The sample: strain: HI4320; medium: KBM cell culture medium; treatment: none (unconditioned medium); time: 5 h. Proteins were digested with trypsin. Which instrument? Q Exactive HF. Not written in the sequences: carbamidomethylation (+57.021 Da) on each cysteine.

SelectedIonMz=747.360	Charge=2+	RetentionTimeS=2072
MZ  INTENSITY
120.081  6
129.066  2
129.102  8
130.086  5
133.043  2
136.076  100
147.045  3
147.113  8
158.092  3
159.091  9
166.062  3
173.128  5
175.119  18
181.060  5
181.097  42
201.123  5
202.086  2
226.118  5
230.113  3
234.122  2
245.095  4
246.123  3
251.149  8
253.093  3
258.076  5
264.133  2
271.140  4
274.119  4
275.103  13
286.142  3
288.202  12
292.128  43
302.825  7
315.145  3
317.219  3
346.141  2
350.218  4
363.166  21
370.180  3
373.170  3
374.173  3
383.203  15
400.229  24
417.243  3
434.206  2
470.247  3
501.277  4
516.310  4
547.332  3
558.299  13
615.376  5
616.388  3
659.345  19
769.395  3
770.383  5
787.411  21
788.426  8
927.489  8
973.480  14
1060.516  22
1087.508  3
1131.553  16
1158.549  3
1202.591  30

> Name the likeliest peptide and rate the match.
YQAASWQTGTPQR
Assignment confidence: confident

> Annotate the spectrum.
136.076 -> Imm-Y, 158.092 -> y1-NH3, 159.091 -> Imm-W, 175.119 -> y1, 226.118 -> internal-PQ, 230.113 -> internal-QT, 264.133 -> a2, 271.140 -> internal-QAA, 274.119 -> b2-H2O, 275.103 -> b2-NH3, 292.128 -> b2, 315.145 -> internal-WQ, 346.141 -> b3-NH3, 363.166 -> b3, 383.203 -> y3-NH3, 400.229 -> y3, 434.206 -> b4, 501.277 -> y4, 558.299 -> y5, 659.345 -> y6, 769.395 -> y7-H2O, 770.383 -> y7-NH3, 787.411 -> y7, 973.480 -> y8, 1060.516 -> y9, 1131.553 -> y10, 1202.591 -> y11